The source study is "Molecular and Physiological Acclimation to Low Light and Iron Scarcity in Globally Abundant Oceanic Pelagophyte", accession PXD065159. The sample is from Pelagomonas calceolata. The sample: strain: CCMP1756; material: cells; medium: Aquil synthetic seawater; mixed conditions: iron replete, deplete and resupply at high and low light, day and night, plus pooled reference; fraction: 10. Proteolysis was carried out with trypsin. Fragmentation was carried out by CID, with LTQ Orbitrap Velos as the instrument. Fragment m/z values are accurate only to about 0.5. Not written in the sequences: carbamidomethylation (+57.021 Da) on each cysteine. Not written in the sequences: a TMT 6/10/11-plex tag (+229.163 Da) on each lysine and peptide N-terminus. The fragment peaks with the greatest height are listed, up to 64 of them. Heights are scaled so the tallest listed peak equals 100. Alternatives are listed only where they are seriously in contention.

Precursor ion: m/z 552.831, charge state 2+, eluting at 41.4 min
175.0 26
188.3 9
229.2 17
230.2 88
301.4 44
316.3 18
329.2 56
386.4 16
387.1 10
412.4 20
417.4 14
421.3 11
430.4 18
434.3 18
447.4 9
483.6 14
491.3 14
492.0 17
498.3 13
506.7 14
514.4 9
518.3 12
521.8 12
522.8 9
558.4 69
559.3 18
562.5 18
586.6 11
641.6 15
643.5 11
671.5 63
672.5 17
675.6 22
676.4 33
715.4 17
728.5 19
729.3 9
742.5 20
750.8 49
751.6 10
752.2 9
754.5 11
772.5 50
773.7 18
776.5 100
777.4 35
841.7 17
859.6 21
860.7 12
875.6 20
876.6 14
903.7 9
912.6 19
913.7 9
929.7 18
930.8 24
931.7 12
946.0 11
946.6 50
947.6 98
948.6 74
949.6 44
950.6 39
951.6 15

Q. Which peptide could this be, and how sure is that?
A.
1. VTQITSAR (almost certain, 99%)

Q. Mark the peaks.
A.
175.0	y1
301.4	a1
329.2	b1
412.4	b2-H2O
430.4	b2
434.3	y4
558.4	b3
559.3	b3 13C
671.5	b4
672.5	b4 13C
754.5	b5-H2O
772.5	b5
776.5	y7
777.4	y7 13C
859.6	b6
860.7	b6 13C
912.6	b7-H2O
913.7	b7-H2O 13C